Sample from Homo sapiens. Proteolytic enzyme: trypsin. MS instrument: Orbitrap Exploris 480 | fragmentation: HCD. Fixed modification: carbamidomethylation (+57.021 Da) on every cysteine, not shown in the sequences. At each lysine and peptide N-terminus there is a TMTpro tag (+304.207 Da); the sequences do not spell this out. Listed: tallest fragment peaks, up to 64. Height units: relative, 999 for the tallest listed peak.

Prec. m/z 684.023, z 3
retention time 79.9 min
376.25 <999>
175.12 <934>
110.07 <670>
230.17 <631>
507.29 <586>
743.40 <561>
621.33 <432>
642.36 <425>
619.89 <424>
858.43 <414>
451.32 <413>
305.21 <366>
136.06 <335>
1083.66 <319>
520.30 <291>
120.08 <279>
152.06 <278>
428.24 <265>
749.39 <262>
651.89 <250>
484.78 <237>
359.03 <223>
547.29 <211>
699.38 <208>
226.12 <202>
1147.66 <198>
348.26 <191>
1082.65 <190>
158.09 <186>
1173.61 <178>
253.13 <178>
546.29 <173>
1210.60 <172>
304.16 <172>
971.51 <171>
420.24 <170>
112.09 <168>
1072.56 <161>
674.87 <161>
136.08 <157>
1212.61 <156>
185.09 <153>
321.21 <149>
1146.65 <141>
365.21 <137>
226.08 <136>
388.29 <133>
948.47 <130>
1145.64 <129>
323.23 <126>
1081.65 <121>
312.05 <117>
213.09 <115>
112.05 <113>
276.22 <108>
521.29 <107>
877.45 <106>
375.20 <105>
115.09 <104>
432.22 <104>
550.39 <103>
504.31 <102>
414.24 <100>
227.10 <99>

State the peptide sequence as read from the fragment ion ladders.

The precursor's neutral mass is 2049.047 Da, given m/z 684.023 and charge 3+.

The y series is read from the C-terminus and starts from water plus a proton (19.018):
y1 175.12: +156.10 = R
y2 304.16: +129.04 = E
y 642.36: +338.20 = a gap, left open
y 743.40: +101.04 = T
y 858.43: +115.03 = D
y 971.51: +113.08 = L/I
y 1072.56: +101.05 = T
y 1173.61: +101.05 = T
MH+ minus the last y ion: 876.44 = a gap, left open

Start at 1.007 (a proton) and follow the b series from the N-terminus:
b1 376.25: +375.24 = A with the terminal +304.21
b2 507.29: +131.04 = M
b3 621.33: +114.04 = N
b4 749.39: +128.06 = Q
b5 877.45: +128.06 = Q

Combined: AMNQQTTLDT[338.20]ER. These steps give only the mass of each gap. Read L as L or I.

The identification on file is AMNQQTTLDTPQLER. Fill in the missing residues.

PQL weighs 338.195, for the gap of 338.20.
Whole peptide: calculated 2049.049 Da, measured 2049.047.

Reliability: very strong, 99%
What each peak is: 376.25 = b1, 175.12 = y1, 507.29 = b2, 743.40 = y6, 621.33 = b3, 642.36 = y5, 858.43 = y7, 305.21 = tag ion, 749.39 = b4, 348.26 = a1, 158.09 = y1-NH3, 1173.61 = y10, 304.16 = y2, 971.51 = y8, 112.09 = imm(R-NH3), 1072.56 = y9, 877.45 = b5